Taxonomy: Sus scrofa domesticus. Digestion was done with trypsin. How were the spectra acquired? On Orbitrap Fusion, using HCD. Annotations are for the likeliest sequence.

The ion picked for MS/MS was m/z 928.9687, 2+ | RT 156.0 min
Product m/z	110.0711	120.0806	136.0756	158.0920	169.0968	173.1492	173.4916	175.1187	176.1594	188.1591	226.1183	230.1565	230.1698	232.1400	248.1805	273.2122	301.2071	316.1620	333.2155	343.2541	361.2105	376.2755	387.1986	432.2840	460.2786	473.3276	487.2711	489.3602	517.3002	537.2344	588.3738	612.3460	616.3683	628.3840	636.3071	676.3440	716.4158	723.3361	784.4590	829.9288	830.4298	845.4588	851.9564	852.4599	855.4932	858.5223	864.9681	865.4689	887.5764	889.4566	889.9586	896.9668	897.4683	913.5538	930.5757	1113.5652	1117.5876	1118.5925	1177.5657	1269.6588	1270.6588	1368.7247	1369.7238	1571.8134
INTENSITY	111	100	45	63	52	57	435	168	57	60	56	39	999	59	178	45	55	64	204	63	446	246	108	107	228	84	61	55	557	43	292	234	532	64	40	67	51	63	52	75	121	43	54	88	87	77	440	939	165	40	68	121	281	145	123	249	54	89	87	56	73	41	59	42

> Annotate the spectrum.
230.1698: tag ion
517.3002: b3
616.3683: b4
361.2105: b1
588.3738: a4
460.2786: b2
333.2155: a1
175.1187: y1
896.9668: precursor-CH4SO++
432.2840: a2
120.0806: F immonium
1177.5657: y11-CH4SO
855.4932: b7
676.3440: y6-CH4SO
316.1620: y3-NH3
158.0920: y1-NH3
232.1400: y2
1117.5876: b9
784.4590: b6

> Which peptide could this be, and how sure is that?
[TMT6plex]-MVGVPAAFDM[Oxidation]M[Oxidation]LTGR - secure

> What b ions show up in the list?
b1, b2, b3, b4, b6, b7 and b9.

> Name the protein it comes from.
Trifunctional enzyme subunit alpha, mitochondrial (HADHA, Q29554), residues 191 to 205 (not unique: other genes encoding it, 16).

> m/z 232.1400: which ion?
mz=232.1400; ion=y2; description=the last 2 residues (GR), charge 1+

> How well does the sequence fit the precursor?
Error in ppm: +1.7 (calculated m/z 928.9671).